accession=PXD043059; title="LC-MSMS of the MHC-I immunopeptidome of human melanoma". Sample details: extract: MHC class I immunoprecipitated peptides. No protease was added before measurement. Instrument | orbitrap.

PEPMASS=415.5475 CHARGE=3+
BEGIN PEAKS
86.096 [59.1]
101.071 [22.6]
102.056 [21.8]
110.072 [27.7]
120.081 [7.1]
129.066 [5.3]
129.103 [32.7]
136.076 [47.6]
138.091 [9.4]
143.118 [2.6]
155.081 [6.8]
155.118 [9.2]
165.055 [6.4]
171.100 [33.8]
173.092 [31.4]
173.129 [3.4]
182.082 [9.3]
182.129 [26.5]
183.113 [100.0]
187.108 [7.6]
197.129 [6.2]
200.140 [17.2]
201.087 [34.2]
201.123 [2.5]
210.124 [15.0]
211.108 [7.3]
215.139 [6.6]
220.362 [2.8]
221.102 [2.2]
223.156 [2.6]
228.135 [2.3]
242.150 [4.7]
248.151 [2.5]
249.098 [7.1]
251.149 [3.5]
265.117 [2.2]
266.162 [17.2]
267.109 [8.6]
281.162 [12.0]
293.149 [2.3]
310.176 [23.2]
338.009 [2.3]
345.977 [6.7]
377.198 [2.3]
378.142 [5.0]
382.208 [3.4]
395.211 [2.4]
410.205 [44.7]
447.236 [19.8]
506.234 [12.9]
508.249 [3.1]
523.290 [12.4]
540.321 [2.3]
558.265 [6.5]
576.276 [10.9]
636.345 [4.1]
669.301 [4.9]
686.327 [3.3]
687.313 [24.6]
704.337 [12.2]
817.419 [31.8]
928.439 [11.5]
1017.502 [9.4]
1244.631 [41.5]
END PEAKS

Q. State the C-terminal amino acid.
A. Y, tyrosine.

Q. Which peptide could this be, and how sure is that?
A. QVAELQEHKY
Posterior probability: 99%

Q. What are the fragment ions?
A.
L/I immonium	86.096
a1	101.071
E immonium	102.056
H immonium	110.072
Y immonium	136.076
int. AE-CO	173.092
y1	182.082
a2	200.140
int. AE	201.087
b2-H2O	210.124
b2-NH3	211.108
b2	228.135
int. LQ	242.150
int. EH-H2O	249.098
int. HK	266.162
int. EH	267.109
b3-H2O	281.162
y2-NH3	293.149
y2	310.176
b4-H2O	410.205
y3	447.236
int. LQEH	508.249
b5-H2O	523.290
y4-H2O	558.265
y4	576.276
y5-H2O	686.327
y5-NH3	687.313
y5	704.337
y6	817.419
y8	1017.502
precursor	1244.631

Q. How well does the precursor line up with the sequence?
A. Calculation gives m/z 415.5472, hence an error of +0.8 ppm.